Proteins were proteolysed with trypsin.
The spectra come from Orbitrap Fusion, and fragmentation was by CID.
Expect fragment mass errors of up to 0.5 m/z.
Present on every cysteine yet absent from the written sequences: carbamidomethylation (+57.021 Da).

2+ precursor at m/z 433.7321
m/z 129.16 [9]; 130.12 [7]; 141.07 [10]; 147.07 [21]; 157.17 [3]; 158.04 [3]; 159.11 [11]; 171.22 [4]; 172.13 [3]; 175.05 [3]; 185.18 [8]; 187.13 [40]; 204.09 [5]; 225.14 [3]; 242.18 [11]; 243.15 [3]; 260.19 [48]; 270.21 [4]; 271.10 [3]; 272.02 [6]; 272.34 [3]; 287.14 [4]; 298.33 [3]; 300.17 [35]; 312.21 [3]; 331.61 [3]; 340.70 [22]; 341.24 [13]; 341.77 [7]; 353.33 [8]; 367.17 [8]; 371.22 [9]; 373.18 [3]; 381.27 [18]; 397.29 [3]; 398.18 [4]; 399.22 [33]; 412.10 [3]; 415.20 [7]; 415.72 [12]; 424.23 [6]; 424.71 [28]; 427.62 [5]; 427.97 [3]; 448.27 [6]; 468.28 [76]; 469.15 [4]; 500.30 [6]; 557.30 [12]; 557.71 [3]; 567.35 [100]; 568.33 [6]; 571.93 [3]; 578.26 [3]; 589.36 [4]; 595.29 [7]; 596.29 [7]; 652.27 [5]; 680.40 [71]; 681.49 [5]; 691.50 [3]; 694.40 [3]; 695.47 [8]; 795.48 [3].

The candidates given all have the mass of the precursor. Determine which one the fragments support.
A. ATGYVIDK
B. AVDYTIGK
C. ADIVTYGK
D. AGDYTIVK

C
Matched b and y ions per candidate: 4 for A, 5 for B, 13 for C and 5 for D.

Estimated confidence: very high, 99%
Peak annotations: 567.35 is y5+ | 468.28 is y4+ | 680.40 is y6+ | 187.13 is b2+ | 300.17 is b3+ | 399.22 is b4+ | 424.71 is p-H2O++ | 340.70 is y6++ | 147.07 is y1+ | 381.27 is b4-H2O+ | 159.11 is a2+ | 371.22 is a4+ | 129.16 is y1-H2O+ | 367.17 is y3+ | 568.33 is y5+ isotope | 500.30 is b5+ | 681.49 is y6+ isotope | 204.09 is y2+ | 469.15 is y4+ isotope | 795.48 is y7+